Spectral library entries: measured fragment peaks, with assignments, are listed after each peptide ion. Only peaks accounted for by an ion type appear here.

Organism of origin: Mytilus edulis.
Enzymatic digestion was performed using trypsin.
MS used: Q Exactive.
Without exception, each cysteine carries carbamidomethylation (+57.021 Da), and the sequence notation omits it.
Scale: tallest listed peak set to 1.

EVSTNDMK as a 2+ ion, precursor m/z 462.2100
72.08,1.000(V immonium) 74.06,0.117(T immonium) 84.04,0.312(E-H2O immonium) 84.08,0.505(K-NH3 immonium) 87.06,0.044(N immonium)
88.04,0.034(D immonium) 101.11,0.036(K immonium) 102.06,0.211(a1) 104.05,0.129(M immonium) 129.10,0.620(y1-H2O)
130.09,0.249(y1-NH3) 147.11,0.497(y1) 161.09,0.142(internal ST-CO) 171.08,0.112(internal ST-H2O) 189.09,0.148(internal ST)
201.12,0.830(a2) 211.11,0.124(b2-H2O) 229.12,0.090(b2) 230.08,0.113(internal ND) 260.14,0.047(y2-H2O)
278.15,0.489(y2) 298.14,0.047(b3-H2O) 331.12,0.088(internal TND) 393.18,0.137(y3) 418.16,0.246(internal STND)
490.20,0.082(y4-NH3) 507.22,0.318(y4) 608.27,0.221(y5) 677.29,0.054(y6-H2O) 695.30,0.625(y6)
Estimated probability: 99%

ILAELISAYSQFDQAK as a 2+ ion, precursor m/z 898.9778
129.10,0.128(y1-H2O) 136.08,0.442(Y immonium) 199.18,0.291(a2) 201.09,0.169(internal AE) 216.10,0.075(internal SQ)
227.17,0.344(b2) 298.21,0.094(b3) 314.17,0.587(internal LAE) 329.18,0.082(y3-NH3) 346.21,0.093(y3)
427.25,0.634(b4) 461.23,0.171(y4) 736.36,0.111(y6) 823.38,0.163(y7) 986.46,0.404(y8)
1057.49,0.174(y9) 1144.52,1.000(y10) 1257.60,0.364(y11)
Estimated probability: 99%

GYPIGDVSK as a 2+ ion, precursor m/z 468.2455
70.07,0.673(P immonium) 72.08,0.331(V immonium) 84.08,0.228(K-NH3 immonium) 86.10,1.000(L/I immonium) 88.04,0.036(D immonium)
129.10,0.301(y1-H2O) 130.09,0.116(y1-NH3) 136.08,0.483(Y immonium) 147.11,0.251(y1) 183.15,0.356(internal PI-CO)
193.10,0.505(a2) 211.14,0.083(internal PI) 216.13,0.040(y2-H2O) 234.14,0.149(y2) 286.14,0.036(internal IGD)
333.21,0.084(y3) 358.20,0.277(y7++) 383.19,0.150(internal PIGD) 482.26,0.044(internal PIGDV) 505.26,0.402(y5)
618.35,0.258(y6) 715.40,0.211(y7)
Estimated probability: 99%

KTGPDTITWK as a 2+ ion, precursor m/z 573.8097
84.08,1.000(K-NH3 immonium) 86.10,0.610(L/I immonium) 88.04,0.058(D immonium) 101.11,0.056(a1) 129.10,0.940(y1-H2O)
130.09,0.271(y1-NH3) 147.11,0.434(y1) 159.09,0.172(W immonium) 333.19,0.104(y2) 434.24,0.118(y3)
648.37,0.065(y5) 796.41,0.052(b8-H2O) 860.44,0.066(y7) 917.47,0.189(y8) 1000.50,0.085(b9)
1018.52,0.194(y9)
Estimated probability: 99%